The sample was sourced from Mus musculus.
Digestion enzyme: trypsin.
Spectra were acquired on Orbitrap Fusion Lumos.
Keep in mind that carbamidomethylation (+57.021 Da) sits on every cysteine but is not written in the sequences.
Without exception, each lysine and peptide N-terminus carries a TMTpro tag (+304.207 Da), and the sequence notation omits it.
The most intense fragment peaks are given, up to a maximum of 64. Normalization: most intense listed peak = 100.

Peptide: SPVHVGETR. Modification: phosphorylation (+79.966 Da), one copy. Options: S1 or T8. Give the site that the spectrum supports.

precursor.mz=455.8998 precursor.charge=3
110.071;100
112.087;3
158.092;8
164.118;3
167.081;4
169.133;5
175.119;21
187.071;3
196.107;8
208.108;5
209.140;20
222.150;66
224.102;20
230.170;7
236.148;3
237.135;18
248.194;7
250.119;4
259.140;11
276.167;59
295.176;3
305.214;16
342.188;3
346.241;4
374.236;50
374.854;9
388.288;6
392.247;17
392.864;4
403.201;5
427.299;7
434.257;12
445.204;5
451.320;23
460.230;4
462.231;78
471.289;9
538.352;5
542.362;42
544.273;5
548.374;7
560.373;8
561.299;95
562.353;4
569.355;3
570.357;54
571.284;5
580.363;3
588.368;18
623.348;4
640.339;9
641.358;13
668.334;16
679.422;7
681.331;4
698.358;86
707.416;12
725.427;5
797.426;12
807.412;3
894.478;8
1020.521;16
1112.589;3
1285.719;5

It is S1, and not T8, that fits y4 at 462.231, y5 at 561.299 and y6 at 698.358. The modification lies on S1, hence S(+79.97)PVHVGETR.

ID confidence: high, 99%
Marked peaks:
y1	175.119
y2	276.167
y4	462.231
y5	561.299
y6	698.358
y7	797.426
y8	894.478
b3	668.334
b4^2+	403.201
y1-17	158.092
y2-17	259.140
y4-17	445.204
y5-17	544.273
y6-17	681.331
b2-98	471.289
b3-98	570.357
b4-98	707.416
a3	640.339
internal GE	187.071
internal VH-28	209.140
internal VH	237.135
Imm-H	110.071
Imm-R-17	112.087
intact tag	305.214